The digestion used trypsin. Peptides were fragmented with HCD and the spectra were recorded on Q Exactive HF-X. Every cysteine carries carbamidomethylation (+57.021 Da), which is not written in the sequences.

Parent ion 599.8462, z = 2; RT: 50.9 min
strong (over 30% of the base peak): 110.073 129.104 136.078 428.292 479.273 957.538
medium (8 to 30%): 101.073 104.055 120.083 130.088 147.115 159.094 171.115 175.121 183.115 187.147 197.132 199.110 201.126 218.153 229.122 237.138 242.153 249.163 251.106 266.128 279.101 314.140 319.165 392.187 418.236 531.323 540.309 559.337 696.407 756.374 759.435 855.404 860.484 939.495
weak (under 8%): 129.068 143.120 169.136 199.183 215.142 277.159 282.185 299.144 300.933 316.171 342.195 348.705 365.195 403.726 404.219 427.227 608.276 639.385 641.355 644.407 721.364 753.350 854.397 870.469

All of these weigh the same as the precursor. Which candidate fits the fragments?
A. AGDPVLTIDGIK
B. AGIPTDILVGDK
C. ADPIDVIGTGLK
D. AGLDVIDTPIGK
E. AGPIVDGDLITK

Option B, AGIPTDILVGDK.

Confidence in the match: near certain, 99%
Peaks accounted for:
101.07	a2
129.07	b2
129.10	y1-H2O
130.09	y1-NH3
147.12	y1
242.15	b3
314.14	internal-PTD
319.17	y3
418.24	y4
427.23	internal-IPTD
479.27	y9²⁺
531.32	y5
540.31	internal-PTDIL
644.41	y6
759.44	y7
860.48	y8
957.54	y9